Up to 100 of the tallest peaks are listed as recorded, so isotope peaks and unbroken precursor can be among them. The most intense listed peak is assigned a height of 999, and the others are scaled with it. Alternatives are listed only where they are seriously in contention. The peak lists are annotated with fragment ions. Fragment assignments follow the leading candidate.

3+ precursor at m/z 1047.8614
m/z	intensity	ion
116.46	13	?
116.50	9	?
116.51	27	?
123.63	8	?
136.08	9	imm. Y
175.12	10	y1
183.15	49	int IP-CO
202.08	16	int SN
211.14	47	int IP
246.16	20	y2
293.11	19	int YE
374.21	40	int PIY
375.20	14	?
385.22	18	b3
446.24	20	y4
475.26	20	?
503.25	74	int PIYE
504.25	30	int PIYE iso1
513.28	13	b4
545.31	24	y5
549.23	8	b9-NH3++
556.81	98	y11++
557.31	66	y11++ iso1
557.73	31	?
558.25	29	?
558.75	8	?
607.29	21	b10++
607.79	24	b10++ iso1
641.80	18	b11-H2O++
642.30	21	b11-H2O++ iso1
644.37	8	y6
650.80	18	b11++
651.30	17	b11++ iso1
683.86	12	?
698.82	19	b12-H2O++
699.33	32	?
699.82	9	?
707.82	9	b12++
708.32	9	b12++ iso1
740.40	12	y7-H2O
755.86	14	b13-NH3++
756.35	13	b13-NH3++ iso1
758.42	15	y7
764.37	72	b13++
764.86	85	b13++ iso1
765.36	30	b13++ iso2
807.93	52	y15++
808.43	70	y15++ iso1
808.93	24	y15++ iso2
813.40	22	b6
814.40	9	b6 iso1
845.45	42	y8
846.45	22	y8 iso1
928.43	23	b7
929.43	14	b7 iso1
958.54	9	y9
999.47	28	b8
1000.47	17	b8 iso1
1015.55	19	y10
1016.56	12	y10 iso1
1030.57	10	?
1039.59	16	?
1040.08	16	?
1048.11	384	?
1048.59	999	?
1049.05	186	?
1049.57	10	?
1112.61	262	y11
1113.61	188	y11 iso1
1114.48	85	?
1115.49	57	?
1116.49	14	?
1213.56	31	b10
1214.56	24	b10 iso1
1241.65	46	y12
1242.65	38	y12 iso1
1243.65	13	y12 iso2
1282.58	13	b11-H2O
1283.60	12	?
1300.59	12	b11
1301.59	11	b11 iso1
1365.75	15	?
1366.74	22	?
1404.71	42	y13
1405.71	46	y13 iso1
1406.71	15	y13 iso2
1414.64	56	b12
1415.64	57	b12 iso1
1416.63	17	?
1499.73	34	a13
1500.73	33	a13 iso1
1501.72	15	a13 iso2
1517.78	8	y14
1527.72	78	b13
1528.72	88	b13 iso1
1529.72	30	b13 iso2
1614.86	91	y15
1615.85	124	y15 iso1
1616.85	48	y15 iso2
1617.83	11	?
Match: RIDQWNDADVSNIPIYEPGLSNVVAEAR 99%
PTMs: none
Elemental formula: C137H213N39O46
Calculated monoisotopic mass: 3140.5527 Da
Error: +3.1 ppm
Share of listed intensity explained: 57%
Backbone bonds with an ion: 22 of 27
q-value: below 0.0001
Protein match: UDP-glucose 6-dehydrogenase (Celly_1354, F0RHE0)
Organism: Cellulophaga lytica
Residues the ladder does not order: R1-D3, W5-N6, D9-V10, A25-E26

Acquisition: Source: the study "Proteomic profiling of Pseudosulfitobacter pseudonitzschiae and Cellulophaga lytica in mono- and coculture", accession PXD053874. Species in the dataset: Cellulophaga lytica and Pseudosulfitobacter pseudonitzschiae. Sample details: material: cells from agar colonies; medium: RMAR agar (1.2% agar). Protease used: trypsin. These are HCD spectra acquired on Orbitrap Exploris 480.